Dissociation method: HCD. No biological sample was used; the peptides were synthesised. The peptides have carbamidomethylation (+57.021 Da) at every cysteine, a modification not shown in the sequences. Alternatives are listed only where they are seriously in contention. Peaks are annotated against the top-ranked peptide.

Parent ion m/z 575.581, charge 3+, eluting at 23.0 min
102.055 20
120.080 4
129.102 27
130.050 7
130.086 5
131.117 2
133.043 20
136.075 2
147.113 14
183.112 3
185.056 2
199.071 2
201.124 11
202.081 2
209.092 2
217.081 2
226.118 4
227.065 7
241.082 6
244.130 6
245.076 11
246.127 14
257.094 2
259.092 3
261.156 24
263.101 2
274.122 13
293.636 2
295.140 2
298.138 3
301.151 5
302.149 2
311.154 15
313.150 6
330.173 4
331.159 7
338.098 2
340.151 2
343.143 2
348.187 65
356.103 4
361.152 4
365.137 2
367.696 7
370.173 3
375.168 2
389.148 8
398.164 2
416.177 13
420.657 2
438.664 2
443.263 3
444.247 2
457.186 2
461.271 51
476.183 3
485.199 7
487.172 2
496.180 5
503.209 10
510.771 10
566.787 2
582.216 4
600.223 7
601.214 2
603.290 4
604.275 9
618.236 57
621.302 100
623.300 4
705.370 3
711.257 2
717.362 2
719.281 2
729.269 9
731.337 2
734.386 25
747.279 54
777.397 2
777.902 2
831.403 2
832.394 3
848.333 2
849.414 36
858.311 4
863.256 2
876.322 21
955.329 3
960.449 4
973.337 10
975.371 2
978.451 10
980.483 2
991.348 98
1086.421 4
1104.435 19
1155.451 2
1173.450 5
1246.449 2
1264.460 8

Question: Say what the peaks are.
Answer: y1 (147.113), y2 (261.156), y3 (348.187), y4 (461.271), y5 (621.302), y5^2 (311.154), y6 (734.386), y6^2 (367.696), y7 (849.414), y8 (978.451), b3 (301.151), b4 (416.177), b5 (503.209), b6 (618.236), b7 (747.279), b8 (876.322), b8^2 (438.664), b9 (991.348), b9^2 (496.180), b10 (1104.435), b11 (1264.460), y1-H2O (129.102), y1-NH3 (130.086), y2-NH3 (244.130), y3-H2O (330.173), y3-NH3 (331.159), y4-H2O (443.263), y4-NH3 (444.247), y5-H2O (603.290), y5-NH3 (604.275), y5-H2O^2 (302.149), y6-NH3 (717.362), y7-H2O (831.403), y7-NH3 (832.394), y8-H2O (960.449), b4-H2O (398.164), b5-H2O (485.199), b6-H2O (600.223), b6-NH3 (601.214), b7-H2O (729.269), b7-H2O^2 (365.137), b8-H2O (858.311), b9-H2O (973.337), b9-H2O^2 (487.172), b10-H2O (1086.421), b11-H2O (1246.449), a7 (719.281), int(IS-H2O) (183.112), int(IS) (201.124), int(SN) (202.081), int(DE-CO) (217.081), int(DE-H2O) (227.065), int(EE-H2O) (241.082), int(DE) (245.076), int(LC-CO) (246.127), int(EE) (259.092), int(LC) (274.122), int(CIS-H2O) (343.143), int(CIS) (361.152), int(DLC) (389.148), imm E (102.055), imm C(cam) (133.043)

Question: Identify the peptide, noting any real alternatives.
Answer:
  KGDDSDEEDLCISNK [99%]

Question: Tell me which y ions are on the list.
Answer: y1, y2, y3, y4, y5, y6, y7 and y8.

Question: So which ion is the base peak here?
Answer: You are looking at y5 at m/z 621.302, which corresponds to the last 5 residues (CISNK), charge 1+.

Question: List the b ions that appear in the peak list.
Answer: b3, b4, b5, b6, b7, b8, b9, b10 and b11.